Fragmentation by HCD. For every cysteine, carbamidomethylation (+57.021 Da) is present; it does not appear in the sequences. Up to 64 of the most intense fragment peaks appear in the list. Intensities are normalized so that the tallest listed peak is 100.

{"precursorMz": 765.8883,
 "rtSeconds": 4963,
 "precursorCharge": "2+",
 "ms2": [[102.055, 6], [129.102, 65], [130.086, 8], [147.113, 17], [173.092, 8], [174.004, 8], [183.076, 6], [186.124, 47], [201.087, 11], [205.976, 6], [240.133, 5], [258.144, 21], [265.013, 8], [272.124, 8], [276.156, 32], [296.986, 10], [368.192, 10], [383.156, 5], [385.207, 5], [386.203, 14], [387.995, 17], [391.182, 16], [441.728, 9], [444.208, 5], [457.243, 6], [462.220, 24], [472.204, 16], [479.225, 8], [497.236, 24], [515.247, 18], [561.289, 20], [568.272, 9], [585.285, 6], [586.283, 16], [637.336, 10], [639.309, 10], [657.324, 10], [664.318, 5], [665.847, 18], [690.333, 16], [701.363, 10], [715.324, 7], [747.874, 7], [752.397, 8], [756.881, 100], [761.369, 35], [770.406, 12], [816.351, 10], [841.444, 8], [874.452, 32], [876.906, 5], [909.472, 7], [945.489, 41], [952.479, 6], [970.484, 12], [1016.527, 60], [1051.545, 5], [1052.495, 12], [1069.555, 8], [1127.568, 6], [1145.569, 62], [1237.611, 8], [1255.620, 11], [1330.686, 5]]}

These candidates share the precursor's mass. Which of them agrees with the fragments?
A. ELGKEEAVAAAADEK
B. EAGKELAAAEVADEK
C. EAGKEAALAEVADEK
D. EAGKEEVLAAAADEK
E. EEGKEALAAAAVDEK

Candidate C. Matched fragment ions of the b and y series: 7 for A, 21 for B, 25 for C, 15 for D and 8 for E.

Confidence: 99%
Peak identities: y1 at 147.113; y2 at 276.156; y3 at 391.182; y4 at 462.220; y5 at 561.289; y6 at 690.333; y7 at 761.369; y8 at 874.452; y9 at 945.489; y10 at 1016.527; y11 at 1145.569; y12^2+ at 637.336; y13 at 1330.686; y13^2+ at 665.847; y14^2+ at 701.363; b2 at 201.087; b4 at 386.203; b5 at 515.247; b6 at 586.283; b7 at 657.324; b8 at 770.406; b9 at 841.444; b10 at 970.484; b11 at 1069.555; b13 at 1255.620; y1-18 at 129.102; y1-17 at 130.086; y2-18 at 258.144; y4-18 at 444.208; y11-18 at 1127.568; b2-18 at 183.076; b4-18 at 368.192; b5-18 at 497.236; b6-18 at 568.272; b7-18 at 639.309; b8-18 at 752.397; b10-18 at 952.479; b11-18 at 1051.545; b13-18 at 1237.611; a1 at 102.055; a2 at 173.092; p-18^2+ at 756.881; int(GK) at 186.124; int(EAA) at 272.124; int(EAAL) at 385.207